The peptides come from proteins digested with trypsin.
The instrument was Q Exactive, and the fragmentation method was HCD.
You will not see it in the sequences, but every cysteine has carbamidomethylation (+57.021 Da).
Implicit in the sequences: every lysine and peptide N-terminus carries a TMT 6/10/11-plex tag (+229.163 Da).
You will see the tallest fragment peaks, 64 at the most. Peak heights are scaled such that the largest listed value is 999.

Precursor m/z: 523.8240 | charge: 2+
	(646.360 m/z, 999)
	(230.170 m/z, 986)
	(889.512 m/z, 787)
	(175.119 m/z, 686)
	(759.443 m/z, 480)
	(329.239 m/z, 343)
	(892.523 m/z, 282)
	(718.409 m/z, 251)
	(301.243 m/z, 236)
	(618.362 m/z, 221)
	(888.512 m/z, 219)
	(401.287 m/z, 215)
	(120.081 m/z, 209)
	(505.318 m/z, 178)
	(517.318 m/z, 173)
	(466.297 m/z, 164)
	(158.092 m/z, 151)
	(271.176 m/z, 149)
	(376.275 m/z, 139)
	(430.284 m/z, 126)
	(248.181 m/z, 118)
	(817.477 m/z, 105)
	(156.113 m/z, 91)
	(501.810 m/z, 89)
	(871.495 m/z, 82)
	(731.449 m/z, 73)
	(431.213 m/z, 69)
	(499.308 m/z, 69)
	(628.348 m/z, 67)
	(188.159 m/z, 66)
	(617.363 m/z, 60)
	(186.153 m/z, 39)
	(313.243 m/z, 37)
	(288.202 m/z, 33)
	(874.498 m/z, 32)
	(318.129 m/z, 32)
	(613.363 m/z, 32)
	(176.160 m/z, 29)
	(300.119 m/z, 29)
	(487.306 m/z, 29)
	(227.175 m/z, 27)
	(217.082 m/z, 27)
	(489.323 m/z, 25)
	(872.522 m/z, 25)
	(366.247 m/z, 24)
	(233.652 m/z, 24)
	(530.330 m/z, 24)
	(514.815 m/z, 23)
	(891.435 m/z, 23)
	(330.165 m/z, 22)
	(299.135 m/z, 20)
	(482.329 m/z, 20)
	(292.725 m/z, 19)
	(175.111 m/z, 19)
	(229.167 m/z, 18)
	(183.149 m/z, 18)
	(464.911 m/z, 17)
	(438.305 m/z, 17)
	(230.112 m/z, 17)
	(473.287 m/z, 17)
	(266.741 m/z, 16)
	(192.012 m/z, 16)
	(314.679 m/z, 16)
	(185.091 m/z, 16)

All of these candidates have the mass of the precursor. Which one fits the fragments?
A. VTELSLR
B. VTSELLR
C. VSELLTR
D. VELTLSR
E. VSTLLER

B = VTSELLR. Tally of matched b and y ions: 8 for A, 12 for B, 4 for C, 4 for D and 6 for E.

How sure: 99%
Interpreted peaks: 158.092 y1-NH3, 175.119 y1, 217.082 SE internal, 227.175 LL internal, 230.170 whole tag, 271.176 y2-NH3, 288.202 y2, 300.119 TSE-H2O internal, 301.243 a1, 318.129 TSE internal, 329.239 b1, 330.165 SEL internal, 401.287 y3, 430.284 b2, 431.213 TSEL internal, 489.323 a3, 499.308 b3-H2O, 514.815 p-H2O++, 517.318 b3, 530.330 y4, 617.363 y5, 618.362 a4, 628.348 b4-H2O, 646.360 b4, 718.409 y6, 731.449 a5, 759.443 b5, 872.522 b6